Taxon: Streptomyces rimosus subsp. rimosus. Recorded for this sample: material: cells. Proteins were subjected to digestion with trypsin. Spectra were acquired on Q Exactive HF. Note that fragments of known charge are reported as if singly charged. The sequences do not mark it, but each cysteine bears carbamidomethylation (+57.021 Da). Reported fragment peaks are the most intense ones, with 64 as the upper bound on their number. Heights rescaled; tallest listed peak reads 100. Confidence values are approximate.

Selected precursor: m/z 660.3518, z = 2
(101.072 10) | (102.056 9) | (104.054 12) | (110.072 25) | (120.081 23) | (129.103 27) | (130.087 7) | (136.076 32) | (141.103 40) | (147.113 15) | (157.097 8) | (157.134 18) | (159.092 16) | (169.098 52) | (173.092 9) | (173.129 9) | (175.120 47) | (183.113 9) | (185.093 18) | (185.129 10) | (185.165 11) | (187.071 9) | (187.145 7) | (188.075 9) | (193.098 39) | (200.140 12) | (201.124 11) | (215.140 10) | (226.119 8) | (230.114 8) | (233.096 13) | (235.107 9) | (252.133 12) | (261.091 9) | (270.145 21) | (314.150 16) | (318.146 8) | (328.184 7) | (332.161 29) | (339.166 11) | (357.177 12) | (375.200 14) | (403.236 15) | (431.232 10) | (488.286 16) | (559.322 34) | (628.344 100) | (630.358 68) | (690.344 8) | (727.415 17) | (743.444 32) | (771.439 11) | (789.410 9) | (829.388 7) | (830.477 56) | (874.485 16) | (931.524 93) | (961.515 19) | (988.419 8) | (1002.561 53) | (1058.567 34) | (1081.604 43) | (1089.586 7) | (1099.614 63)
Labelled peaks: {"y9": 931.524, "y6": 630.358, "y11": 1099.614, "y8": 830.477, "y10": 1002.561, "internal PA": 169.098, "y1": 175.120, "y11-H2O": 1081.604, "internal PA-CO": 141.103, "a2": 193.098, "y5": 559.322, "y7": 743.444, "imm Y": 136.076, "internal YPA": 332.161, "internal PAT": 270.145, "internal LA-CO": 157.134, "y4": 488.286, "y3": 375.200, "internal PAT-H2O": 252.133, "internal PATS": 357.177, "internal SL": 201.124, "internal LA": 185.129, "imm E": 102.056, "internal SL-CO": 173.129, "internal AT": 173.092, "internal SL-H2O": 183.113, "b3": 318.146, "b7": 690.344}
First choice: GYPATSLAAIAER
Reliability: very strong
Elemental formula: C58H94N16O19 | Explained intensity: 60% | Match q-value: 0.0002 | Neutral mass: 1318.689 Da | Stretches of unproven order: G1-Y2, A11-E12